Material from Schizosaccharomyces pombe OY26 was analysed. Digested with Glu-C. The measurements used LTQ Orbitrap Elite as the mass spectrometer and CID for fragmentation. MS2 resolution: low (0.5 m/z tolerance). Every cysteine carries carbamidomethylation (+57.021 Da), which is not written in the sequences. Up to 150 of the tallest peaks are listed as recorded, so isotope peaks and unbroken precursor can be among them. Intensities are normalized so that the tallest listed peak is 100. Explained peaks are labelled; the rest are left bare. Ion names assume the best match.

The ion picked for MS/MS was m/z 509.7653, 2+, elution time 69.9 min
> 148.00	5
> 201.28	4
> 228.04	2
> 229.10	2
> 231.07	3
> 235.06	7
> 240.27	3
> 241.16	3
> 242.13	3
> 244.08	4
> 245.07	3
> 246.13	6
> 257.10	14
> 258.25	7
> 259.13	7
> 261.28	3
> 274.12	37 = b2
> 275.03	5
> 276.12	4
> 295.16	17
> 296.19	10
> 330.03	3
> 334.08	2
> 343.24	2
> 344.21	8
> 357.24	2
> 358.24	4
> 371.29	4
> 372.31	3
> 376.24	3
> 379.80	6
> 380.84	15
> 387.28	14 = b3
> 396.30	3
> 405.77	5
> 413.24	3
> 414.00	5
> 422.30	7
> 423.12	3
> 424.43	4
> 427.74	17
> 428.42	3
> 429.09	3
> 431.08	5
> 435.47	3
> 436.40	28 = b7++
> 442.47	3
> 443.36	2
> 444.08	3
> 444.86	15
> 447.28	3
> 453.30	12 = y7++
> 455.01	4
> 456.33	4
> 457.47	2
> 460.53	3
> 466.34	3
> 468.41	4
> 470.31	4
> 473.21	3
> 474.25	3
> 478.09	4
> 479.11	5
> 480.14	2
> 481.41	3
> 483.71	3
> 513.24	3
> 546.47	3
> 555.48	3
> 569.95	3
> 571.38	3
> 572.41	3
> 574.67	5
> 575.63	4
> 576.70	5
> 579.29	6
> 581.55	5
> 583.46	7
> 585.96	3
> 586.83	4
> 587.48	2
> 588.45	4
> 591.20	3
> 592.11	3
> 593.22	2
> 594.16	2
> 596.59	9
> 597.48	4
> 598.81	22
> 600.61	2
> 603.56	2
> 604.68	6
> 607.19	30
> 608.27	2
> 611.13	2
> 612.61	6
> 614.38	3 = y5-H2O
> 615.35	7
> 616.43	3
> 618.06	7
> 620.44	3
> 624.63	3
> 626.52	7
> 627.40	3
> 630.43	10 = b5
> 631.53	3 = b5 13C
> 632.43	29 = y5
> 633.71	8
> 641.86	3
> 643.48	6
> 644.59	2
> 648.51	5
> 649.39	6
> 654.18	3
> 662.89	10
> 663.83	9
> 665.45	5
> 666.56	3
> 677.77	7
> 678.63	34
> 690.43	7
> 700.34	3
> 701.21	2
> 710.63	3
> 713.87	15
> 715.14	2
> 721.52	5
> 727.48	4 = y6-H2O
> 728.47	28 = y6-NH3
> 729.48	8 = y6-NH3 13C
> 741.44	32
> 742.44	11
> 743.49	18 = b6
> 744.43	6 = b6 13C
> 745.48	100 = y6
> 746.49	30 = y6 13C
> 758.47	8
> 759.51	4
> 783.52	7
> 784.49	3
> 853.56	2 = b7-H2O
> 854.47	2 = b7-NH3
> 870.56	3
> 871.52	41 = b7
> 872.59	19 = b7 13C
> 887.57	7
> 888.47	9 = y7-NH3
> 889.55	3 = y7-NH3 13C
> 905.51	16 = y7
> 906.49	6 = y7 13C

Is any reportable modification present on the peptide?
None to report.

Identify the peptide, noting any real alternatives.
ICLKDLQE
Probability: 0.99
Not ruled out: nothing close

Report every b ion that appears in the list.
b2, b3, b5, b6 and b7.

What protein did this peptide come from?
Elongation factor 2 (eft201, O14460), residues 540 to 547.

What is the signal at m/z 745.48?
The annotation at m/z 745.48 is y6, which stands for the last 6 residues (LKDLQE), charge 1+.

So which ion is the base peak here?
That peak, m/z 745.48, is y6: the last 6 residues (LKDLQE), charge 1+.